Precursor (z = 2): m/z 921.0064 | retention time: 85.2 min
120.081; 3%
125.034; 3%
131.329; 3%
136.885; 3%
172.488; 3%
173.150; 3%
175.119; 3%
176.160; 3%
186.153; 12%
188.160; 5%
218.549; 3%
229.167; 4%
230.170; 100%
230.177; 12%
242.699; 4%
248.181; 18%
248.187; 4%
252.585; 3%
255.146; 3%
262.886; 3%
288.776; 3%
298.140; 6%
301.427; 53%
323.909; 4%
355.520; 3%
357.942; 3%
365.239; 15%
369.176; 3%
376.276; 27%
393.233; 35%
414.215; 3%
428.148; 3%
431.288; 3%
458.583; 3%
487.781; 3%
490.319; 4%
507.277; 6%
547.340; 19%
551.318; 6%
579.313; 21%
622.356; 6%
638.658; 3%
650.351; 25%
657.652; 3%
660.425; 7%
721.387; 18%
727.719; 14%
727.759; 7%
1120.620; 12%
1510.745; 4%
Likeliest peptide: (+229.16)-YWAAPEAYLGNK(+229.16)
Estimated confidence: secure
Formula: C82[13C]8H131N17[15N]2O22
Calculated mass: 1839.9925 Da
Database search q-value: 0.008
Protein: Laminin subunit alpha-1 (Lama1, P19137)
Cleavage: one end was not made by the enzyme
Order not fixed by the main ion series: P5-Y8
Peak labels:
120.081; 3% "n/a"
125.034; 3% "n/a"
131.329; 3% "n/a"
136.885; 3% "n/a"
172.488; 3% "n/a"
173.150; 3% "n/a"
175.119; 3% "n/a"
176.160; 3% "n/a"
186.153; 12% "n/a"
188.160; 5% "n/a"
218.549; 3% "n/a"
229.167; 4% "n/a"
230.170; 100% "whole tag"
230.177; 12% "n/a"
242.699; 4% "n/a"
248.181; 18% "n/a"
248.187; 4% "n/a"
252.585; 3% "n/a"
255.146; 3% "n/a"
262.886; 3% "n/a"
288.776; 3% "n/a"
298.140; 6% "int(APE)"
301.427; 53% "n/a"
323.909; 4% "n/a"
355.520; 3% "n/a"
357.942; 3% "n/a"
365.239; 15% "a1"
369.176; 3% "int(AAPE)"
376.276; 27% "y1"
393.233; 35% "b1"
414.215; 3% "n/a"
428.148; 3% "n/a"
431.288; 3% "n/a"
458.583; 3% "n/a"
487.781; 3% "n/a"
490.319; 4% "y2"
507.277; 6% "n/a"
547.340; 19% "y3"
551.318; 6% "a2"
579.313; 21% "b2"
622.356; 6% "a3"
638.658; 3% "n/a"
650.351; 25% "b3"
657.652; 3% "n/a"
660.425; 7% "y4"
721.387; 18% "b4"
727.719; 14% "n/a"
727.759; 7% "n/a"
1120.620; 12% "y8"
1510.745; 4% "n/a"

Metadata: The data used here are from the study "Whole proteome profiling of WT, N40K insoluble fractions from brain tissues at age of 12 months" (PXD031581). The sample was sourced from Mus musculus. Digestion was done with trypsin. Tandem mass spectra were obtained on Q Exactive HF by means of HCD fragmentation.